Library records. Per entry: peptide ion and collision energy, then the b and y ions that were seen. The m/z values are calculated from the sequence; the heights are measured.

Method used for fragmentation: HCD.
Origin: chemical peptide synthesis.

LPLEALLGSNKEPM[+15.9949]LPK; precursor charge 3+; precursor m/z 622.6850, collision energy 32
    147.11:6 "y1"
    211.14:77 "b2"
    244.17:81 "y2"
    324.23:8 "b3"
    357.25:8 "y3"
    429.74:5 "y7++"
    453.27:9 "b4"
    486.76:5 "y8++"
    504.29:3 "y4"
    524.31:33 "b5"
    530.28:8 "y9++"
    558.79:19 "y10++"
    601.34:73 "y5"
    615.33:22 "y11++"
    633.36:5 "b12++"
    637.39:22 "b6"
    671.87:17 "y12++"
    707.39:47 "y13++"
    730.38:19 "y6"
    750.48:5 "b7"
    755.40:6 "b14++"
    771.91:100 "y14++"
    807.50:2 "b8"
    828.46:83 "y15++"
    858.48:8 "y7"
    876.98:42 "y16++"
    972.52:6 "y8"
    1059.55:6 "y9"
    1116.57:27 "y10"
    1229.66:9 "y11"
    1342.74:2 "y12"
    1413.78:5 "y13"

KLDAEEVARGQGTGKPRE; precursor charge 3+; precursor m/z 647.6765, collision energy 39
    148.06:4 "y1"
    242.19:12 "b2"
    304.16:2 "y2"
    357.21:8 "b3"
    401.21:25 "y3"
    529.31:4 "y4"
    543.29:4 "y10++"
    578.81:8 "y11++"
    586.33:8 "y5"
    628.35:31 "y12++"
    687.38:4 "y6"
    692.87:31 "y13++"
    744.40:10 "y7"
    757.39:23 "y14++"
    770.91:2 "b15++"
    785.40:4 "b7"
    792.91:73 "y15++"
    850.42:100 "y16++"
    856.44:2 "b8"
    872.46:4 "y8"
    906.96:56 "y17++"
    929.48:19 "y9"
    1069.56:4 "b10"

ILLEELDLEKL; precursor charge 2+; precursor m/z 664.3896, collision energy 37
    227.18:100 "b2"
    260.20:37 "y2"
    340.26:8 "b3"
    389.24:13 "y3"
    502.32:15 "y4"
    598.34:7 "b5"
    617.35:16 "y5"
    730.43:12 "y6"
    859.48:19 "y7"
    988.52:46 "y8"
    1101.60:51 "y9"
    1214.69:12 "y10"

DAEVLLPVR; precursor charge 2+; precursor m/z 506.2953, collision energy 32
    175.12:8 "y1"
    187.07:44 "b2"
    316.11:60 "b3"
    371.24:50 "y3"
    415.18:15 "b4"
    484.32:49 "y4"
    528.27:4 "b5"
    597.41:100 "y5"
    696.48:49 "y6"
    825.52:18 "y7"

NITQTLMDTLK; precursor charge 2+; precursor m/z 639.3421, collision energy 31
    147.11:6 "y1"
    228.13:34 "b2"
    260.20:4 "y2"
    329.18:10 "b3"
    361.24:10 "y3"
    476.27:11 "y4"
    525.78:2 "y9++"
    558.29:2 "b5"
    607.31:21 "y5"
    720.40:18 "y6"
    821.44:44 "y7"
    949.50:18 "y8"
    1050.55:100 "y9"

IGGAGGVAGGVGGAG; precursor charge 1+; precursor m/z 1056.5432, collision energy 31
    228.13:11 "b3"
    261.12:41 "y4"
    299.17:22 "b4"
    356.19:25 "b5"
    360.19:17 "y5"
    417.21:27 "y6"
    474.23:52 "y7"
    512.28:92 "b7"
    545.27:100 "y8"
    583.32:81 "b8"
    640.34:27 "b9"
    644.34:17 "y9"
    697.36:100 "b10"
    701.36:17 "y10"
    758.38:22 "y11"
    796.43:89 "b11"
    853.45:27 "b12"
    886.44:14 "y13"
    910.47:21 "b13"
    943.46:14 "y14"
    981.51:29 "b14"

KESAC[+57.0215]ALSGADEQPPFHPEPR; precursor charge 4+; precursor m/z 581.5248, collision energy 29
    175.12:14 "y1"
    258.14:3 "b2"
    272.17:29 "y2"
    288.63:7 "b5++"
    318.17:3 "y5++"
    324.14:10 "b6++"
    326.17:2 "y8+++"
    380.69:5 "b7++"
    416.21:6 "b4"
    424.20:15 "b8++"
    440.23:8 "y7++"
    488.75:100 "y8++"
    498.27:28 "y4"
    521.91:4 "y14+++"
    552.78:5 "y9++"
    576.24:14 "b5"
    617.30:12 "y10++"
    635.33:12 "y5"
    647.28:81 "b6"
    674.82:30 "y11++"
    710.34:20 "y12++"
    738.85:33 "y13++"
    760.37:24 "b7"
    782.36:59 "y14++"
    847.40:7 "b8"
    879.45:13 "y7"
    904.42:10 "b9"
    975.46:3 "b10"
    976.50:44 "y8"

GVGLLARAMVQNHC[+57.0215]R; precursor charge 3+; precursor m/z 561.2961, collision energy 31
    157.10:7 "b2"
    175.12:1 "y1"
    214.12:6 "b3"
    327.20:1 "b4"
    335.15:3 "y2"
    472.21:3 "y3"
    586.25:4 "y4"
    621.80:14 "y10++"
    678.34:36 "y11++"
    714.31:4 "y5"
    734.88:8 "y12++"
    763.40:100 "y13++"
    813.38:3 "y6"
    869.50:1 "b9"